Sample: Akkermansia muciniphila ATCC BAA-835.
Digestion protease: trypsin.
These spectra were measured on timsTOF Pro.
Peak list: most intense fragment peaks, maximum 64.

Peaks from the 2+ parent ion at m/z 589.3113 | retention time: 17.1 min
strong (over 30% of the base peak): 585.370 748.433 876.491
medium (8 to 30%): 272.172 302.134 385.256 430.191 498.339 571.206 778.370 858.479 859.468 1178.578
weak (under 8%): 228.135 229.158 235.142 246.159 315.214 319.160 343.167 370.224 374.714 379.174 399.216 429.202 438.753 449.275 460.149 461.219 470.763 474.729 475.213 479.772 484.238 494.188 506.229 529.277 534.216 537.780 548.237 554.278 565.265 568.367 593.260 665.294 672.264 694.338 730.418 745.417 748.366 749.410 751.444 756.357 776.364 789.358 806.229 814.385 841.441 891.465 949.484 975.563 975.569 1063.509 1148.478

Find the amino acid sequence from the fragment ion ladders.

Precursor: m/z 589.3113; charge: 2+; neutral mass: 1176.608 Da.

y series from the C-terminal end, starting value H2O + H+ (19.018):
y2 272.172: +253.154 = possibly P + R
y3 385.256: +113.084 = L/I
y4 498.339: +113.083 = L/I
y5 585.370: +87.031 = S
y6 748.433: +163.063 = Y
y7 876.491: +128.058 = Q
y8 975.563: +99.072 = V
Interval from the last y ion to the full peptide (MH+): 202.05 = possibly D + S

In the b series, reading runs from the N-terminus and begins at a proton (1.007):
b 302.134: +301.127 = an unread stretch
b 430.191: +128.057 = Q
b 593.260: +163.069 = Y

These singly charged ions give only part of the sequence: (202.05 Da)VQYSLL(253.154 Da). L is written for L/I.

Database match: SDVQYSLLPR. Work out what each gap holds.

202.05 = SD (calculated 202.059)
253.154 = PR (calculated 253.154)
Calculated mass 1176.614 Da; observed 1176.608 Da.

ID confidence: very strong
Marked peaks: y2 at 272.172, y3 at 385.256, y4 at 498.339, y5 at 585.370, y6 at 748.433, y6²⁺ at 374.714, y7 at 876.491, y7²⁺ at 438.753, y8 at 975.563, b3 at 302.134, b4 at 430.191, b5 at 593.260, y6-H2O at 730.418, y7-H2O at 858.479, y7-NH3 at 859.468, y8-NH3²⁺ at 479.772, int. VQ at 228.135